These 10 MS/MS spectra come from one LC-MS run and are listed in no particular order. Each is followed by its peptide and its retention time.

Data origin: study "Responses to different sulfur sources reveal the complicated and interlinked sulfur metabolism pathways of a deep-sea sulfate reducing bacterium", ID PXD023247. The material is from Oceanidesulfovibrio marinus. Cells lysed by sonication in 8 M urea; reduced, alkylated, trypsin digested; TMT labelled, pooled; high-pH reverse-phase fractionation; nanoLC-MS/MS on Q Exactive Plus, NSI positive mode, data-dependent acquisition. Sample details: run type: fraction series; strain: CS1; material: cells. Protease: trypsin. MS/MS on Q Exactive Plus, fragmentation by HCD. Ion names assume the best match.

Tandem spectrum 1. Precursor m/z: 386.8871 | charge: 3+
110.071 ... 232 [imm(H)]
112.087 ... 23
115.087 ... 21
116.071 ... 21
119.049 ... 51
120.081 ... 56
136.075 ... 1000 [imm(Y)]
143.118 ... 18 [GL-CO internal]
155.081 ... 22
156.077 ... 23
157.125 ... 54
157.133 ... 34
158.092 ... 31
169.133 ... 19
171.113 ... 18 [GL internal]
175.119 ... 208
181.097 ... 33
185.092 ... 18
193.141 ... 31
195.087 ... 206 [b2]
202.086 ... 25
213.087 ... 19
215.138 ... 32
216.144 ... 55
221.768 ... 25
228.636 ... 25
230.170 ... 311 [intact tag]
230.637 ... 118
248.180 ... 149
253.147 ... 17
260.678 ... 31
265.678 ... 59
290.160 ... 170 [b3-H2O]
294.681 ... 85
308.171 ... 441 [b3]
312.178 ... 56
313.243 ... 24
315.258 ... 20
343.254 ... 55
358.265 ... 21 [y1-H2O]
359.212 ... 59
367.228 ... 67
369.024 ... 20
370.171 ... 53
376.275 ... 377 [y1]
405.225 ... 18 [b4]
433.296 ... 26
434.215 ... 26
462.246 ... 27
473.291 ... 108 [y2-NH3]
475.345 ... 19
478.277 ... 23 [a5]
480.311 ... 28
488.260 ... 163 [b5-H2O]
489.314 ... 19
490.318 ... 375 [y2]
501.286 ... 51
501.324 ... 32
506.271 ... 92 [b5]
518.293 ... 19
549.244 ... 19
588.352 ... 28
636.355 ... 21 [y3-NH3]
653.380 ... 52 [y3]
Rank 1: HGLPTYNK[TMT6plex]
Confidence: 99%
Recorded at 14.3 min

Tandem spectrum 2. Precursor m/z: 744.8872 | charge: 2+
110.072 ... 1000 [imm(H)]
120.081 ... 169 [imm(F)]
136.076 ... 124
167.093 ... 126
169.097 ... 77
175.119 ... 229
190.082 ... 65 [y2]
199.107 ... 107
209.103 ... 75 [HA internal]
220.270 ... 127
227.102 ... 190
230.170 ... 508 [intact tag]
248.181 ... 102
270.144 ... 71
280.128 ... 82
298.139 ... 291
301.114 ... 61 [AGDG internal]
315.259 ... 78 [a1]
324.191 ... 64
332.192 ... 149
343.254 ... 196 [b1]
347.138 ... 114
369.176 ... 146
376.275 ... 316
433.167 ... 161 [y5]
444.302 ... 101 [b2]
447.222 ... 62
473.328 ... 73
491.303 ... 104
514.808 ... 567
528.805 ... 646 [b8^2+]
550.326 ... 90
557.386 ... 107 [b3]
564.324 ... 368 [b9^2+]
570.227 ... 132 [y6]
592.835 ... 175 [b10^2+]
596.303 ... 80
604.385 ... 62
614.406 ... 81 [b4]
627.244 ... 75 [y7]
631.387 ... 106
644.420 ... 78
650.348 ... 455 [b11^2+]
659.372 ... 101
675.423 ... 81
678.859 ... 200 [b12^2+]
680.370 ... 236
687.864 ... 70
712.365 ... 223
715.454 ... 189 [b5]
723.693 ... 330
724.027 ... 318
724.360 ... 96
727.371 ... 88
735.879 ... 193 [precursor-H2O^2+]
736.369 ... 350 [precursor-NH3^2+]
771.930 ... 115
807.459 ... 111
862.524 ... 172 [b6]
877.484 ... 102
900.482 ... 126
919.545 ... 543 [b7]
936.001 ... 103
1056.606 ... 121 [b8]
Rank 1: [TMT6plex]-LTIGTFGHAGDGN
Confidence: 99%
Recorded at 36.3 min

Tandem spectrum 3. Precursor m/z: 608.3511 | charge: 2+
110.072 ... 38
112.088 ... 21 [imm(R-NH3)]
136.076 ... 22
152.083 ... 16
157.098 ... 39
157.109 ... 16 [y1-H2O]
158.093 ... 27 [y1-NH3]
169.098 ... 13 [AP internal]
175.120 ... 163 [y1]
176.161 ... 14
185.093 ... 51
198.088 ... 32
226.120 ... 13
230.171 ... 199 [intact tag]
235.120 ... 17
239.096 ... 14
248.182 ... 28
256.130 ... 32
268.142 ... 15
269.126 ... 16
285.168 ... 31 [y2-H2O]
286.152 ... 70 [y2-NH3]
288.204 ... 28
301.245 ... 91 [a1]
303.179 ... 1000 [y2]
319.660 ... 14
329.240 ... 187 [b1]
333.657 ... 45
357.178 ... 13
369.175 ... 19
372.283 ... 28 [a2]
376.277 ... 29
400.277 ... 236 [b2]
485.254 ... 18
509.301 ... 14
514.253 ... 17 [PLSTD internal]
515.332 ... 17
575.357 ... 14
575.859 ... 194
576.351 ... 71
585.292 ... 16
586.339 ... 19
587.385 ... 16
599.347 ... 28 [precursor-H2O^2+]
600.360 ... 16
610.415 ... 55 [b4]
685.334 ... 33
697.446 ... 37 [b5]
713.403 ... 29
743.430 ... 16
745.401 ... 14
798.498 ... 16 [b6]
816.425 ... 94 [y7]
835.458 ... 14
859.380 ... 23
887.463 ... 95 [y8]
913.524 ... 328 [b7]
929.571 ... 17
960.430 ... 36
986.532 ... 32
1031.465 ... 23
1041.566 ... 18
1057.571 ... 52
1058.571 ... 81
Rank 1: [TMT6plex]-VAPLSTDQR
Confidence: 99%
Recorded at 20.5 min

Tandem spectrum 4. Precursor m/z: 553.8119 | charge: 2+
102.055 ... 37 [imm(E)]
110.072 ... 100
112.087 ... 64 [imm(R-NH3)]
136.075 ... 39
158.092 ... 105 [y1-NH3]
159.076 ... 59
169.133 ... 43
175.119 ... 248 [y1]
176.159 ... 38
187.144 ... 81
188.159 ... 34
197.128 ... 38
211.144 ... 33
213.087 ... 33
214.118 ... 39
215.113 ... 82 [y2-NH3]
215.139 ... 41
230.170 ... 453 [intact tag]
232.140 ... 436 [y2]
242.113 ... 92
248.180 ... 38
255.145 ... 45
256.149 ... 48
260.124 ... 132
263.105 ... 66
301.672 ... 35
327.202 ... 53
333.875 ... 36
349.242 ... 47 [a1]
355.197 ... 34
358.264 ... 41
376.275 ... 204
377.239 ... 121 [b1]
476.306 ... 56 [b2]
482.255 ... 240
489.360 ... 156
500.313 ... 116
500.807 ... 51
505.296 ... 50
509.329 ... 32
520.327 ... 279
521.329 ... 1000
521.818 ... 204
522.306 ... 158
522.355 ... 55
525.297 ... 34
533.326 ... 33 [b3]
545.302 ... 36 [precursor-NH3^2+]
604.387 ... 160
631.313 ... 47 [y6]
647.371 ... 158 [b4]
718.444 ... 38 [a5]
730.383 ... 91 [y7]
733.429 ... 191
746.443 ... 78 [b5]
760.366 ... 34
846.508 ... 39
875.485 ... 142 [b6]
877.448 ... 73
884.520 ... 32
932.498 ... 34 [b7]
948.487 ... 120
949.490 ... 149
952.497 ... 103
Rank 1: [TMT6plex]-FVGNVEGR
Confidence: 99%
Recorded at 22.6 min

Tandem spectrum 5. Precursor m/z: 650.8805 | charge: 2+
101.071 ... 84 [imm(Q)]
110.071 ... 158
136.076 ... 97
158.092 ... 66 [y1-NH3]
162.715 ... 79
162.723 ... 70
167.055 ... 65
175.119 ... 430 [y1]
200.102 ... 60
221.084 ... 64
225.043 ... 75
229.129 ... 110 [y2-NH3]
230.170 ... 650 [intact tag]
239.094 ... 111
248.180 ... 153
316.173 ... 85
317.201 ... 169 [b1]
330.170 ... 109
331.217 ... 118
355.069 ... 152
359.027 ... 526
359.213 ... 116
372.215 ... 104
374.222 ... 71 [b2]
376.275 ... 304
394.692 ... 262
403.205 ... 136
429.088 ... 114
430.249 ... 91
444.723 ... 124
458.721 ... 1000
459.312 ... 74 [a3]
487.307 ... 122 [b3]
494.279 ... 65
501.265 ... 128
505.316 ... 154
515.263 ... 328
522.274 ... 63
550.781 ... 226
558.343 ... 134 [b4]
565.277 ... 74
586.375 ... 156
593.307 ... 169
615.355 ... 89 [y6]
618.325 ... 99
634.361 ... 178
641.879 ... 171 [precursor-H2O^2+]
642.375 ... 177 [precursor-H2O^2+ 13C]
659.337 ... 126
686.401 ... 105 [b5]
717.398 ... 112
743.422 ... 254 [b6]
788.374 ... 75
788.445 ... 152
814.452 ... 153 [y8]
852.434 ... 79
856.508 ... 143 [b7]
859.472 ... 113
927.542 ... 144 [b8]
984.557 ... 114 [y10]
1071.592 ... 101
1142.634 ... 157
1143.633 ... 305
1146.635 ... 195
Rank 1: [TMT6plex]-SGLAQGIAQAR
Confidence: 99%
Recorded at 22.0 min

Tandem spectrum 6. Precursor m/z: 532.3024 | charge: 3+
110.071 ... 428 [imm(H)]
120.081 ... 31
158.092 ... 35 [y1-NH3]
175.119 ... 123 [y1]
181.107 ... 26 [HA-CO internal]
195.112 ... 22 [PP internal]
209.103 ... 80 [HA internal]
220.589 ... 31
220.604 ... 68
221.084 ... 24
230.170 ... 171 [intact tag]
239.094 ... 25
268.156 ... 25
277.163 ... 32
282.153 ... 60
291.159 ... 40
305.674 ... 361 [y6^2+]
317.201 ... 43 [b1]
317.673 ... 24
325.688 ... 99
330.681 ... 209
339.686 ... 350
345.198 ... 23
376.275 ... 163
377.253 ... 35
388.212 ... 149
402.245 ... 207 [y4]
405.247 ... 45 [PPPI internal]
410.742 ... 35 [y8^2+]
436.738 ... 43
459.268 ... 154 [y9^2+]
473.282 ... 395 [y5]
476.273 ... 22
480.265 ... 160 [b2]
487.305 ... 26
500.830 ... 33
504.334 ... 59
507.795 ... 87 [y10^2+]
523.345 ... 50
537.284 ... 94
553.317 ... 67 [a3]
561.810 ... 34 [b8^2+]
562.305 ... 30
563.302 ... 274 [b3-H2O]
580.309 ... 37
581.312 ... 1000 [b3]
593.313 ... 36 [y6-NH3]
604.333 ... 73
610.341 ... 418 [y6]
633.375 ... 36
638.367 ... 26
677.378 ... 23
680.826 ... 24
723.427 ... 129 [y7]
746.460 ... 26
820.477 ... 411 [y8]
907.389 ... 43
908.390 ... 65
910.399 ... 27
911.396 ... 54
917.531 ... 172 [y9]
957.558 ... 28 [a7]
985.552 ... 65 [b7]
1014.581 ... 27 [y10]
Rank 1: [TMT6plex]-SYTPPPIHAGGLR
Confidence: 99%
Recorded at 25.3 min

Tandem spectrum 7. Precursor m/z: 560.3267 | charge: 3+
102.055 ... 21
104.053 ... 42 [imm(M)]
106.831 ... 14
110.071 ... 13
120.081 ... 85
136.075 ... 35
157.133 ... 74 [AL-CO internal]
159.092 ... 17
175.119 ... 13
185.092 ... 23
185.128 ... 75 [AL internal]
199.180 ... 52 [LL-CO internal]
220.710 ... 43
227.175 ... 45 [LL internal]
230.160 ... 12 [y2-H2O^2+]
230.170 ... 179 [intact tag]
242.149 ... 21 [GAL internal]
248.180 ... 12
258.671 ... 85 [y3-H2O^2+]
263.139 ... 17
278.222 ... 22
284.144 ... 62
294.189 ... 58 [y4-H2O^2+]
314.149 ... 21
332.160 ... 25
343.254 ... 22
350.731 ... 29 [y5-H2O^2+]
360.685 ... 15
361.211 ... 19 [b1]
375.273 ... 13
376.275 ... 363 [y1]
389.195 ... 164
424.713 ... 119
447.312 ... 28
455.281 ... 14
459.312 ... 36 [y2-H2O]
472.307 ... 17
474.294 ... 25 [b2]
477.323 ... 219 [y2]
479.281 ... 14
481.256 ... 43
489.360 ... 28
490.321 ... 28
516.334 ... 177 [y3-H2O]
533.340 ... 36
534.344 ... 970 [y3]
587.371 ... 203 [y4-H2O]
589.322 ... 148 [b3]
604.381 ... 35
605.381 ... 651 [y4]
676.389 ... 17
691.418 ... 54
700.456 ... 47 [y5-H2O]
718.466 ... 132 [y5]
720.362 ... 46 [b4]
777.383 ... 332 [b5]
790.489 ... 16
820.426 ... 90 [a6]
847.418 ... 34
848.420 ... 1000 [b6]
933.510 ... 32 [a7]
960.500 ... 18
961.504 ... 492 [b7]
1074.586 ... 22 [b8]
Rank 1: [TMT6plex]-MLDMGALLAGTK[TMT6plex]
Confidence: 99%
Recorded at 55.2 min

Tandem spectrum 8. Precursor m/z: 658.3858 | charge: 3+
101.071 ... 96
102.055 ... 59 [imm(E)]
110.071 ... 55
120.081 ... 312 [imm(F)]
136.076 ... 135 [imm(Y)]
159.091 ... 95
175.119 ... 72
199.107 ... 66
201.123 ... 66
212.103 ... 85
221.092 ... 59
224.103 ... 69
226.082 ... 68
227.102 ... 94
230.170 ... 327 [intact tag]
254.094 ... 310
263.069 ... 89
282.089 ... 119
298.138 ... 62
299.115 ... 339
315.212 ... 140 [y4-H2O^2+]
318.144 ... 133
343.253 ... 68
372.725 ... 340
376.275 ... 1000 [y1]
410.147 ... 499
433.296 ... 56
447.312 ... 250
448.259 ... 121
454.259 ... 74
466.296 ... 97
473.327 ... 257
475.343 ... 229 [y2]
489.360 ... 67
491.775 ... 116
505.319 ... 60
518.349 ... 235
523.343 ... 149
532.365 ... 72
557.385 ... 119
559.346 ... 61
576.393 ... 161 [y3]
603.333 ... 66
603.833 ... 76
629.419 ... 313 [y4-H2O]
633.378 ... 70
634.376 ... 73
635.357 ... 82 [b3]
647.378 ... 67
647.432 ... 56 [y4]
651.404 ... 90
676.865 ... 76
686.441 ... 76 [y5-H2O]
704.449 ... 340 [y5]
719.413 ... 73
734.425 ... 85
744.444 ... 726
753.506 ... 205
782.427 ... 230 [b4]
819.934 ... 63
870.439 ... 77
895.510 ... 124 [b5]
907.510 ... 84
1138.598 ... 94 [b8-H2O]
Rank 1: [TMT6plex]-YIEFLSSSIGATVK[TMT6plex]
Confidence: 99%
Recorded at 54.5 min

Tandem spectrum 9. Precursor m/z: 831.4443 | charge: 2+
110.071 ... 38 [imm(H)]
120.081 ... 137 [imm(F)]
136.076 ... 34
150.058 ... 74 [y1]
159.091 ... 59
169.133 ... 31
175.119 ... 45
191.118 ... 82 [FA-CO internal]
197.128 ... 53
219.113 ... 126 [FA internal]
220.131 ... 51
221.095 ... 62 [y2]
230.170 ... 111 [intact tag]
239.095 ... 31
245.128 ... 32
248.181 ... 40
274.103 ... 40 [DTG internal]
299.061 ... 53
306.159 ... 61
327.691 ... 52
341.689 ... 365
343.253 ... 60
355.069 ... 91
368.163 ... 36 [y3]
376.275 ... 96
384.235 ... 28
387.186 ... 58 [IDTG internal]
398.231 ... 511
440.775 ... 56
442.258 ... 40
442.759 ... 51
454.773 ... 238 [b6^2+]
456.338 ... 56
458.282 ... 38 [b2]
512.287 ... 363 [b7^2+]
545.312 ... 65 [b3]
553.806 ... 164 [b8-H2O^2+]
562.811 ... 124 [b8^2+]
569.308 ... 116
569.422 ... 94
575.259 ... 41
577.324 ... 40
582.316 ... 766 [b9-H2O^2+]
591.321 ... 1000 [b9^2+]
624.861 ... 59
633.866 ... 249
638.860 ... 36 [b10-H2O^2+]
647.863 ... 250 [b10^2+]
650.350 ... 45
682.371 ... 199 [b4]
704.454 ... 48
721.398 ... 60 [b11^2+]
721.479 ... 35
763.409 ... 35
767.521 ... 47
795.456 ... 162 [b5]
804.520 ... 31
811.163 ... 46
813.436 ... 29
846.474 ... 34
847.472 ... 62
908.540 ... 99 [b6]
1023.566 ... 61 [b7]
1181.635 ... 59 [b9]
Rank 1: [TMT6plex]-EVSHLIDTGIFAM
Confidence: 99%
Recorded at 53.3 min

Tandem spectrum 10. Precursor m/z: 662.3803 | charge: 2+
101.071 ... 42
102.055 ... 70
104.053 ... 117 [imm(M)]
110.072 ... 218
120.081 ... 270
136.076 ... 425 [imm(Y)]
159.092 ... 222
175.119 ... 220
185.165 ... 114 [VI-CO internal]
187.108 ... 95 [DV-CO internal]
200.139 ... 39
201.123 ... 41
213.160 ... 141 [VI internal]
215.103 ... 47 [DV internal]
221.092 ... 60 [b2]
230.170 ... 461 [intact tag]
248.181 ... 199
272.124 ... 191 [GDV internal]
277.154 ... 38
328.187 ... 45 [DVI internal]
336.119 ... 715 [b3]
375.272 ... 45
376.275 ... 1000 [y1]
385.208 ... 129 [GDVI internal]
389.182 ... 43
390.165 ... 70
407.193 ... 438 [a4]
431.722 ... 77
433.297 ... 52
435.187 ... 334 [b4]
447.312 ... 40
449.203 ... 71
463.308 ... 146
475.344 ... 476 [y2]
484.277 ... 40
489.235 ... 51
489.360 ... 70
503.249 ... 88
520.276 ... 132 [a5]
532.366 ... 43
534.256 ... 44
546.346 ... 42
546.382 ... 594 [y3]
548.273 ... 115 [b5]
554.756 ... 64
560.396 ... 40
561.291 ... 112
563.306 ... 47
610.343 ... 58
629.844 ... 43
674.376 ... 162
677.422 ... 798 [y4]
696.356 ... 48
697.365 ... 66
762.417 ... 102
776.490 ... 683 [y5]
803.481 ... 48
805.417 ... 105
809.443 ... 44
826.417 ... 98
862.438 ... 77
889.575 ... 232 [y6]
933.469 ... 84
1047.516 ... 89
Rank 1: YGDVIVMAVK[TMT6plex]
Confidence: 99%
Recorded at 39.2 min